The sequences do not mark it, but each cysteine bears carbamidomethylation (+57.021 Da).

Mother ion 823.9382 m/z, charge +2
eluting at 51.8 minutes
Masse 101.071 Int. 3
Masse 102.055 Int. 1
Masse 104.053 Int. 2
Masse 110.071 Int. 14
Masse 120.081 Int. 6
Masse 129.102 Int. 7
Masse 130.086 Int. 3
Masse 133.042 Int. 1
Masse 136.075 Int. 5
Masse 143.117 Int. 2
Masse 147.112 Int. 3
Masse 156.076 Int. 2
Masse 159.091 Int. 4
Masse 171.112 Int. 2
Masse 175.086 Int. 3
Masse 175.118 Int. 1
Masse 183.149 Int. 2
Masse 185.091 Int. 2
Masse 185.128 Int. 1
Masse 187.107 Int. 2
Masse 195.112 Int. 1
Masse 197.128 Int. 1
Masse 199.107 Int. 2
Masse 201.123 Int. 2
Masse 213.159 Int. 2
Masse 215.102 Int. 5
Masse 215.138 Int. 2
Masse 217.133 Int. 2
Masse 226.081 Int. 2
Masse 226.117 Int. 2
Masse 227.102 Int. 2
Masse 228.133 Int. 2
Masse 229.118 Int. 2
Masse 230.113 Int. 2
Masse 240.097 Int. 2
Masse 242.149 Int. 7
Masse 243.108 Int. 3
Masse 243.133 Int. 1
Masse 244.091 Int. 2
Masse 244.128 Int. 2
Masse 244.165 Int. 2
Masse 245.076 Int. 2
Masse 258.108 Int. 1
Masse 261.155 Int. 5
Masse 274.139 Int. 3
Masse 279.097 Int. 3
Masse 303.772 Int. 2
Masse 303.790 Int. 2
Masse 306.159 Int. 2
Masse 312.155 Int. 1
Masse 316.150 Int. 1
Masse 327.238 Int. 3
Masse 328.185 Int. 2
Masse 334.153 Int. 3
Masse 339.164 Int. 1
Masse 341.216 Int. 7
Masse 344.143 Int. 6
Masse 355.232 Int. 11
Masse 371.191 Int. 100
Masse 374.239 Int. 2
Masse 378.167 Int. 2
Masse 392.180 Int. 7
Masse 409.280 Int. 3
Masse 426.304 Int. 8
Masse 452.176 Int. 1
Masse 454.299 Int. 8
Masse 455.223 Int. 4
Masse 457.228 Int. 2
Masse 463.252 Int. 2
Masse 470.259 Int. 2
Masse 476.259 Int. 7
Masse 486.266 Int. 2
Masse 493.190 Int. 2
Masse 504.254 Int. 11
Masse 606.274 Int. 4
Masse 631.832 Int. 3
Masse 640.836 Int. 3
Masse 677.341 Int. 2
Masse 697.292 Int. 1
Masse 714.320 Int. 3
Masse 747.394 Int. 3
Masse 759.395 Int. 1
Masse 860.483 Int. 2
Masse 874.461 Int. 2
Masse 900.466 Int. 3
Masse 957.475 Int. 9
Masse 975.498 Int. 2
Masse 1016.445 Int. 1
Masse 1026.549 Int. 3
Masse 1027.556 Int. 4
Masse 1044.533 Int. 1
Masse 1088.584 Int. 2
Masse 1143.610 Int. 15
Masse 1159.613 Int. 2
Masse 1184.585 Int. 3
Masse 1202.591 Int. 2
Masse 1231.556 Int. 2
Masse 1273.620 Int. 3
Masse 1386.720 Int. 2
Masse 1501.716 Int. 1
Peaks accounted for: 110.071: immonium H | 129.102: y1-H2O | 130.086: y1-NH3 | 147.112: y1 | 159.091: immonium W | 230.113: internal GTA | 244.128: y2-NH3 | 261.155: y2 | 374.239: y3 | 476.259: a5 | 504.254: b5 | 631.832: y12-H2O++ | 640.836: y12++ | 747.394: y8 | 860.483: y9 | 900.466: b8 | 1044.533: b10 | 1143.610: y11 | 1184.585: b12-H2O | 1202.591: b12 | 1273.620: b13 | 1386.720: b14
Rank 1: Q[Ammonia-loss]ALAHPWISGGTALNK
Confidence: 0.70
Lower-ranked matches: none of these (0.30)

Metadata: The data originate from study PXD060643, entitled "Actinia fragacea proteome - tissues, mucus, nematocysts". Species of origin: Actinia fragacea. Proteins were cut into peptides with trypsin. How were the spectra acquired? On Q Exactive HF, using HCD.